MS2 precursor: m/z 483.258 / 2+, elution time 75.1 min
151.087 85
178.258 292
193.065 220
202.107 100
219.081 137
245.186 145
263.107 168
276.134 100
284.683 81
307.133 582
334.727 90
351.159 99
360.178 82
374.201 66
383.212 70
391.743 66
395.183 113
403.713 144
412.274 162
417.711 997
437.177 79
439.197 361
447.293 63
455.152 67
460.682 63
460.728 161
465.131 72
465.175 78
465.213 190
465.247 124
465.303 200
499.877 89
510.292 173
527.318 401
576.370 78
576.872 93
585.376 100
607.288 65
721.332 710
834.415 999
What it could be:
- FQYPANII, probability 99%
Modifications: none; Calculated mass: 964.5018 Da; Intensity explained: 37%; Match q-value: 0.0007; Taxon: Homo sapiens; Order taken from the database: F1-Q2, P4-A5
Marked peaks:
245.19  y2
276.13  b2
439.20  b3
510.29  y5-NH3
527.32  y5
607.29  b5
721.33  b6
834.42  b7

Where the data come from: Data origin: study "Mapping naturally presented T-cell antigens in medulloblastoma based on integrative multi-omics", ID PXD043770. Biological source: Homo sapiens. Sample details: material: brain tumor tissue; clinical group: medulloblastoma; extract: HLA class I immunoprecipitation (W6/32). A protease was not used on the sample before the peptides were measured. The instrument in this experiment was Orbitrap Fusion Lumos; ions were fragmented by CID.